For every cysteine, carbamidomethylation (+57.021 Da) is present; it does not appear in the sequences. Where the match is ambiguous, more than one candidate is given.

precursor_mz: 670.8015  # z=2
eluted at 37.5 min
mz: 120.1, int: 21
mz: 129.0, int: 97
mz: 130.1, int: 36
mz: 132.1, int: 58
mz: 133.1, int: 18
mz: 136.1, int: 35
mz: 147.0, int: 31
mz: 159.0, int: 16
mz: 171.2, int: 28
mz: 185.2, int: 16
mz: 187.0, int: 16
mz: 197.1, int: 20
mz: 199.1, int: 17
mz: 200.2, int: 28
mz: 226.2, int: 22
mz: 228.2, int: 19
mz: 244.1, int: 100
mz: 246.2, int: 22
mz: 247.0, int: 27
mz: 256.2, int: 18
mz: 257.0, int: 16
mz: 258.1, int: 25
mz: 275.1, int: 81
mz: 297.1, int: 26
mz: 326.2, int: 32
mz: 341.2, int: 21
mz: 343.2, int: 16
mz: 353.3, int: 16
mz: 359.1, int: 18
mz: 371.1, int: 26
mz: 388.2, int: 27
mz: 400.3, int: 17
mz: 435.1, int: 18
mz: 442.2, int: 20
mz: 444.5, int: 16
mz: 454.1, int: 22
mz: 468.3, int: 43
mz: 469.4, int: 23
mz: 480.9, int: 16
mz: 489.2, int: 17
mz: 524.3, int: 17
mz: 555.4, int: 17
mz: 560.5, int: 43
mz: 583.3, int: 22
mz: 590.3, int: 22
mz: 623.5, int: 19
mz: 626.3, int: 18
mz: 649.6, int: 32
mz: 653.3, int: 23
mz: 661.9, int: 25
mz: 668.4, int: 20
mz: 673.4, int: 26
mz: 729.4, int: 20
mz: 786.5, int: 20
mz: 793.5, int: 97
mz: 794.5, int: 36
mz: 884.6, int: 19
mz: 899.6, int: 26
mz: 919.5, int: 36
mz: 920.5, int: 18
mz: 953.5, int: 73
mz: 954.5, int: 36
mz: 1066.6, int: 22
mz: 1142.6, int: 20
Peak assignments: 147.0 = y1 +K; 468.3 = y4 +YTG; 583.3 = y5 +D; 793.5 = y7 +PL; 953.5 = y8 +C; 1066.6 = y9 +I; 275.1 = b2 +NC; 388.2 = b3 +I; 258.1 = b2-NH3; 371.1 = b3-NH3; 661.9 = precursor-H2O++; 136.1 = immonium Y; 794.5 = y7 isotope; 954.5 = y8 isotope
Shortlist:
- NCICPLDYTGK: secure
PTMs: only the fixed ones; Chemical formula: C56H89N15O19S2; Theoretical neutral mass: 1339.5901 Da; Intensity explained: 31%; Bond coverage: 6 of 10; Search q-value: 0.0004; Protein: MAM and LDL-receptor class A domain-containing protein 1-like (A0A913XHN7); Residues: 6683-6693; Protein's organism: Exaiptasia diaphana; Order taken from the database: N1-C2, P5-L6, Y8-G10

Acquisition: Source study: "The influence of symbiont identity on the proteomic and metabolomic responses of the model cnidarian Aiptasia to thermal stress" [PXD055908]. The sample was prepared from Exaiptasia diaphana. Recorded for this sample: material: host tissue fraction (symbionts removed). Proteins were subjected to digestion with trypsin. MS2 spectra: HCD, acquired on Orbitrap Fusion Lumos. Fragment m/z values are accurate only to about 0.5.